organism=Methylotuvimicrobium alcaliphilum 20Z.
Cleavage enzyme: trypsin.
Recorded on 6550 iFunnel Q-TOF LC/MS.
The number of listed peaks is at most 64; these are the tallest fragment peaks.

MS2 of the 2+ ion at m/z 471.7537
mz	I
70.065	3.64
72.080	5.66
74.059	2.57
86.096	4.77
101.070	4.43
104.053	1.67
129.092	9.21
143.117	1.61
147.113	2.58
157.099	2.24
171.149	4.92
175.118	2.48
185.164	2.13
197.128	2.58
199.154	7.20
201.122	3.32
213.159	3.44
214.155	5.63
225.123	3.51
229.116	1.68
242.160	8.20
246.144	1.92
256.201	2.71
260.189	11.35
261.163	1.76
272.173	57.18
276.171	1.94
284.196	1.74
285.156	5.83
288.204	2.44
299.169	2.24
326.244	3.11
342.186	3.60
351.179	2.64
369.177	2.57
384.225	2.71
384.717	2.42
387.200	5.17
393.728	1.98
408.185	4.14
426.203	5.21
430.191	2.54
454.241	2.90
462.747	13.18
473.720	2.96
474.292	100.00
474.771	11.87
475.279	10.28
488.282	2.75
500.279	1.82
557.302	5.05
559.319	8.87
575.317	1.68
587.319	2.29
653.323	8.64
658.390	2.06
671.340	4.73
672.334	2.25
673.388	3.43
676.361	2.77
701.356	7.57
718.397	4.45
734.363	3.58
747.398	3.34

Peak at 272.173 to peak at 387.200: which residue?
For a gap of 115.027, the match is aspartate (D), with residue mass 115.027.

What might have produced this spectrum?
QLGSGIDPR - 0.99

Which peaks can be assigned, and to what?
70.065 is immonium P, 86.096 is immonium L/I, 101.070 is a1, 175.118 is y1, 214.155 is a2, 225.123 is b2-17, 272.173 is y2, 299.169 is b3, 351.179 is y7^2+, 369.177 is b4-17, 387.200 is y3, 426.203 is b5-17, 462.747 is precursor-18^2+, 500.279 is y4, 557.302 is y5, 653.323 is b7-18, 671.340 is b7, 701.356 is y7

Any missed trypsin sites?
No, none.

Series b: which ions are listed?
b3 and b7.

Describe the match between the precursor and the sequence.
The deviation from the calculated m/z of 471.7538 is -0.2 ppm.

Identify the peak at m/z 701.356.
The peak at m/z 701.356 is assigned to y7, which represents the last 7 residues (GSGIDPR), charge 1+.